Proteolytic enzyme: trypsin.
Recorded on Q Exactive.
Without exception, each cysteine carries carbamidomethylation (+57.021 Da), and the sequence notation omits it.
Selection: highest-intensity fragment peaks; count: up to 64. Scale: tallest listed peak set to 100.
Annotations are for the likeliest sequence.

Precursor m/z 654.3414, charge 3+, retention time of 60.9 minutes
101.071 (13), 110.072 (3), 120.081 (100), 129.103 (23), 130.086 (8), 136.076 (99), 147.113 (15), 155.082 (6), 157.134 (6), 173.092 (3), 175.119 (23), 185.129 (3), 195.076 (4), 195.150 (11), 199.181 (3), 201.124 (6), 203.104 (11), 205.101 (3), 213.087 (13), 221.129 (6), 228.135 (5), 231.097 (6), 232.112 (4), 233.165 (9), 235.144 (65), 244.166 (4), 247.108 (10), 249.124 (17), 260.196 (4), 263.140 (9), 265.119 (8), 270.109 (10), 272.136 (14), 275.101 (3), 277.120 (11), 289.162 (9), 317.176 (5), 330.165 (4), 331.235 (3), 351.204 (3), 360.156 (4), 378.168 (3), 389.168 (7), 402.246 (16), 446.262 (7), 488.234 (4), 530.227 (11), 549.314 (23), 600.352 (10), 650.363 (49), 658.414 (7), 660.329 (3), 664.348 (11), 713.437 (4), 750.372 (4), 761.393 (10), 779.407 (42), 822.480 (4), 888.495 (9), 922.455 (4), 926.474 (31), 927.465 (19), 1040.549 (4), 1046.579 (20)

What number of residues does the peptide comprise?
It has 16 residues.

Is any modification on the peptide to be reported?
The answer is no.

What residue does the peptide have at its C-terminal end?
R, arginine.

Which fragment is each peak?
y_1 (175.119), y_2 (289.162), y_3 (402.246), y_4 (549.314), y_5 (650.363), y_6 (779.407), y_7 (926.474), b_2 (263.140), b_6 (750.372), b_8 (922.455), y_2-NH3 (272.136), y_5-NH3^2+ (317.176), y_6-H2O (761.393), a_2 (235.144), internal-TA-H2O (155.082), internal-AL-CO (157.134), internal-TA (173.092), internal-AL (185.129), internal-ET-CO (203.104), internal-ET-H2O (213.087), internal-TF-CO (221.129), internal-IN (228.135), internal-ET (231.097), internal-TF (249.124), internal-FE (277.120), internal-FET-H2O (360.156), internal-FET (378.168), internal-KETE (488.234), imm(F) (120.081), imm(Y) (136.076)

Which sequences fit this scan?
- VYKETETALFETFINR, secure, 99%
Likely interfering peptide: YVSATEVIDALK [z=2] - y_1 (147.113), y_2 (260.196), y_3 (331.235), y_4 (446.262), y_6 (658.414), y_10 (1046.579)